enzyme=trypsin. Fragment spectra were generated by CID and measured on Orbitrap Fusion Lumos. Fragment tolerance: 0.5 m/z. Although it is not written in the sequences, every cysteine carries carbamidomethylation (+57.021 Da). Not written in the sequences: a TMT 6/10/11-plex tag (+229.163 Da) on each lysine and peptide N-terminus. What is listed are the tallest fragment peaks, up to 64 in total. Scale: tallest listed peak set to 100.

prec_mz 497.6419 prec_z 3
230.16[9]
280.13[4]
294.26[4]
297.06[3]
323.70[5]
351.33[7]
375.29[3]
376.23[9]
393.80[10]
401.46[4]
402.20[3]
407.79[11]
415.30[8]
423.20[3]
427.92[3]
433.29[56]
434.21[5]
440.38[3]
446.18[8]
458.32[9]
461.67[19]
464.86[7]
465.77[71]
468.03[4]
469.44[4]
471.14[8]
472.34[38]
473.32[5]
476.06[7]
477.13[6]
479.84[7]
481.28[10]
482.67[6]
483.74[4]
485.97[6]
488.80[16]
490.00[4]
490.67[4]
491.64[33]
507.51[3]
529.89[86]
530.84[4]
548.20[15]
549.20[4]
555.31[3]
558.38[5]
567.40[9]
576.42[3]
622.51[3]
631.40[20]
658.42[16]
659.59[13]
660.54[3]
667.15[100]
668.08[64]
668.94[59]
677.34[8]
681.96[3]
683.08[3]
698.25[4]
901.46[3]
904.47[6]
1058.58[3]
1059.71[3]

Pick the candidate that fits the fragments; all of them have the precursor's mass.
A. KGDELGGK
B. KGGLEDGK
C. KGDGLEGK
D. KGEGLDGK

Answer B: KGGLEDGK. Count the b and y ions that match: 8 for A, 12 for B, 8 for C and 10 for D.

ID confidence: high, 99%
Annotation: b6++ 529.89, y2 433.29, b5++ 472.34, prec-H2O+++ 491.64, y3 548.20, b4++ 407.79, y1 376.23, y2-H2O or y6-H2O++ 415.30, y4 677.34, y7 904.47, y2 isotope 434.21, b7++ 558.38, y3 isotope 549.20, b6 1058.58